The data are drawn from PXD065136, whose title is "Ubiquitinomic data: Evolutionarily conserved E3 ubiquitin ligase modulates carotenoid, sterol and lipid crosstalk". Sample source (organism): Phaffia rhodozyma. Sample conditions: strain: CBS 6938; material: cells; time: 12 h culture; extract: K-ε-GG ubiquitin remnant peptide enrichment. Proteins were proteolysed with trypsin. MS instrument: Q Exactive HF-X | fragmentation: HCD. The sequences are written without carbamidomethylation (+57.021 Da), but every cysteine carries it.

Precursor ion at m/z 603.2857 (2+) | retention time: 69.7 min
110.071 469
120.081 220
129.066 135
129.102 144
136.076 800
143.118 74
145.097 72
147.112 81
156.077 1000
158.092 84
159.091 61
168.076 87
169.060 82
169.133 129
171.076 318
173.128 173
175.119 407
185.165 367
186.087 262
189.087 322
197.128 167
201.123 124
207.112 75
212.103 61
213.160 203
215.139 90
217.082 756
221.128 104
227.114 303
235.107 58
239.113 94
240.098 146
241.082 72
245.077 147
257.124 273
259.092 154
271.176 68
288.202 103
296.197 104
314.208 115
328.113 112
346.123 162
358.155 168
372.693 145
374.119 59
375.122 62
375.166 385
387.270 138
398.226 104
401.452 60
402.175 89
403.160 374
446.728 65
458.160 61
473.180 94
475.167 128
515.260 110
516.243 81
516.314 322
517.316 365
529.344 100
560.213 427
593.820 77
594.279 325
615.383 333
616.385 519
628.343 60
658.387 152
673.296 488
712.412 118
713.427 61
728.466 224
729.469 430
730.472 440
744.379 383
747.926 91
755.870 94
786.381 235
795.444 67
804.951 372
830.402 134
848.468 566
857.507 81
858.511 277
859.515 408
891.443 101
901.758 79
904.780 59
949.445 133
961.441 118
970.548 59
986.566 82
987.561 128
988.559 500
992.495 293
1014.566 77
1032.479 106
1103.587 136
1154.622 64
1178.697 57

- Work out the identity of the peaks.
  y_1 +H 156.08, y_2 +A 227.11, y_3 +M 358.16, y_4 +D 473.18, y_5 +S 560.21, y_6 +L 673.30, y_7 +L 786.38, y_8 +Y 949.45, b_2 +QG 186.09, b_3 +A 257.12, b_2-H2O 168.08, b_2-NH3 169.06, b_3-H2O 239.11, b_3-NH3 240.10, b_4-H2O 402.18, b_4-NH3 403.16, b_5-H2O 515.26, b_5-NH3 516.24, b_6-H2O 628.34, b_8-H2O 830.40, b_9-H2O 961.44, b_10-H2O 1032.48, a_2 158.09, prec-H2O++ 594.28, internal-LLS-H2O 296.20, internal-LLS 314.21, imm(H) 110.07, imm(Y) 136.08

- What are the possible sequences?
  {"QGAYLLSDMAH": 0.99}

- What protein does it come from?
  Serine hydroxymethyltransferase (A0A0F7SJC7), residues 246 to 256.

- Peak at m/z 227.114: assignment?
  m/z 227.114: y_2, the last 2 residues (AH), charge 1+.